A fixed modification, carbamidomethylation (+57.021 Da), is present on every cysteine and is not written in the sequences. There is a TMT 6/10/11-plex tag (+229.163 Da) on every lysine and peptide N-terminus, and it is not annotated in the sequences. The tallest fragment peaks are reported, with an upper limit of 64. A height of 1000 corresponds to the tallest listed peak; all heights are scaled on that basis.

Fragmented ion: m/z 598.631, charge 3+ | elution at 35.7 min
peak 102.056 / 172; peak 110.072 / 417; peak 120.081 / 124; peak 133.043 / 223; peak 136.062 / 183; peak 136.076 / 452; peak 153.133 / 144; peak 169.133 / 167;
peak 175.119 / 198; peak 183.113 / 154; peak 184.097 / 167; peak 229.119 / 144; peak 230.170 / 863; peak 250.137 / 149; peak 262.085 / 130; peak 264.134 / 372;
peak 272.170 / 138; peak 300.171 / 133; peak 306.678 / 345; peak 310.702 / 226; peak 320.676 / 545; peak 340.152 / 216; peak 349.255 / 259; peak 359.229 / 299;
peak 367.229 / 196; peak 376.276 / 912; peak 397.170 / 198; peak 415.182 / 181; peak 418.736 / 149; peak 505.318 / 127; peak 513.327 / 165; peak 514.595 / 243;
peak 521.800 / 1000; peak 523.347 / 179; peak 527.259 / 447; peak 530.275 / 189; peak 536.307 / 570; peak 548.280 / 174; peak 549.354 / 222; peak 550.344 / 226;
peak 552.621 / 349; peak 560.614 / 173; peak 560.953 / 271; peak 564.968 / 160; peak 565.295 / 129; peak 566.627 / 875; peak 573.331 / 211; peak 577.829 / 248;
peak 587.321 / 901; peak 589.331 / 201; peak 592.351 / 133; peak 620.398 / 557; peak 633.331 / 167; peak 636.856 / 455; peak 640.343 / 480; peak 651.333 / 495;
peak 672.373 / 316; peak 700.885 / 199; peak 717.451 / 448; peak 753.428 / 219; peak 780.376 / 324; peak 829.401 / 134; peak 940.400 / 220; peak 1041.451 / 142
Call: HCLLTCEDCK (confidence 0.99)
Modifications: only the fixed ones
Elemental formula: C68[13C]8H126N18[15N]2O23S3
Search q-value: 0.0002
Peak assignments:
* 102.056 = imm(E)
* 110.072 = imm(H)
* 133.043 = imm(C(cam))
* 230.170 = intact tag
* 264.134 = b2^2
* 320.676 = b3^2
* 367.229 = b1
* 376.276 = y1
* 418.736 = b5-H2O^2
* 527.259 = b2
* 536.307 = y2
* 640.343 = b3
* 651.333 = y3
* 753.428 = b4
* 780.376 = y4
* 940.400 = y5
* 1041.451 = y6

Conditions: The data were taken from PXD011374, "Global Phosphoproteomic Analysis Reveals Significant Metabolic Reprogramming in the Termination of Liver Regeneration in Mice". The sample analysed here came from Mus musculus. Conditions of this sample: material: liver; extract: phosphopeptides (IMAC enrichment). The protease used was trypsin. Tandem mass spectra were obtained on Q Exactive Plus by means of HCD fragmentation.